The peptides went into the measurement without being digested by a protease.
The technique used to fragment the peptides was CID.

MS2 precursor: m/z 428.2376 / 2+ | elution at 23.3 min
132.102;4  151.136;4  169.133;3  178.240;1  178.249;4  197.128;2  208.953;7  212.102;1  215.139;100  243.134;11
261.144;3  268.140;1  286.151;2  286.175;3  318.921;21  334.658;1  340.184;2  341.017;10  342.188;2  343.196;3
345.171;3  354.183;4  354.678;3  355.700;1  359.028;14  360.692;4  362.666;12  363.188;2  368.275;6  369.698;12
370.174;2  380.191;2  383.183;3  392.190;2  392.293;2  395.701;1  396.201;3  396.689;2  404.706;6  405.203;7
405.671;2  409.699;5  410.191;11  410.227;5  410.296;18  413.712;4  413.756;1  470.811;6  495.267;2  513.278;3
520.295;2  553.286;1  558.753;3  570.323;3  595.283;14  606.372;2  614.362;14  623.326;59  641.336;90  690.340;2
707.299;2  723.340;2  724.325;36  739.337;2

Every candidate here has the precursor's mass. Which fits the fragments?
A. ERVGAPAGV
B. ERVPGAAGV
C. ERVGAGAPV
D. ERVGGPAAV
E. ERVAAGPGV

Choose C, ERVGAGAPV. Ion matches (b and y): 5 for A, 3 for B, 8 for C, 3 for D and 3 for E.

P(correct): 0.99
Fragment annotation: 215.14 is y2+; 286.18 is y3+; 343.20 is y4+; 570.32 is y7+; 286.15 is b2+; 513.28 is b5+; 641.34 is b7+; 369.70 is b8++; 197.13 is y2-H2O+; 268.14 is b2-H2O+; 495.27 is b5-H2O+; 623.33 is b7-H2O+; 360.69 is b8-H2O++